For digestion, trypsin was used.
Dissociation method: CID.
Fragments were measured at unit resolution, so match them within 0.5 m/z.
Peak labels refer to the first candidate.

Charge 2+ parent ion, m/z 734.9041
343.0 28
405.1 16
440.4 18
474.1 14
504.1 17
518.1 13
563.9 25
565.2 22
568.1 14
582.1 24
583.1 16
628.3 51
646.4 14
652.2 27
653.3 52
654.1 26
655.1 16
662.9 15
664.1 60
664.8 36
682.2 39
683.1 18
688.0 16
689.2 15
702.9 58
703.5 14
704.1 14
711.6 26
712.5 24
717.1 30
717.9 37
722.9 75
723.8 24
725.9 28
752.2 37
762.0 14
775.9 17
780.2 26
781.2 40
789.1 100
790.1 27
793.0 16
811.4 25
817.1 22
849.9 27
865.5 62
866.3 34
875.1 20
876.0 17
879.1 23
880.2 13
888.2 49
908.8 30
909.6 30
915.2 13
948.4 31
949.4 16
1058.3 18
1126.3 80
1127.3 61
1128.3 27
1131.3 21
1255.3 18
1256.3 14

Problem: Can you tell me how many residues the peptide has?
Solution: 13 residues long.

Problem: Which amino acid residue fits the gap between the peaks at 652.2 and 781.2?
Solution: They sit 129.0 apart, and that matches glutamate (E) (residue mass 129.0).

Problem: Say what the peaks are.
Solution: 1126.3 is y10+ | 1127.3 is y10+ 13C | 628.3 is y11++ | 781.2 is b7+ | 725.9 is precursor-H2O++ | 343.0 is b3+ | 652.2 is b6+ | 563.9 is y10++ | 817.1 is y7+ | 405.1 is y3+ | 518.1 is y4+

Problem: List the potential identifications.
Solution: NVEPLVEGLLETR
Confidence in the match: 0.99

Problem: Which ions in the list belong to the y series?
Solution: y3, y4, y7, y10 and y11.

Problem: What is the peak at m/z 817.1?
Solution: m/z 817.1 is y7+: the last 7 residues (EGLLETR), charge 1+.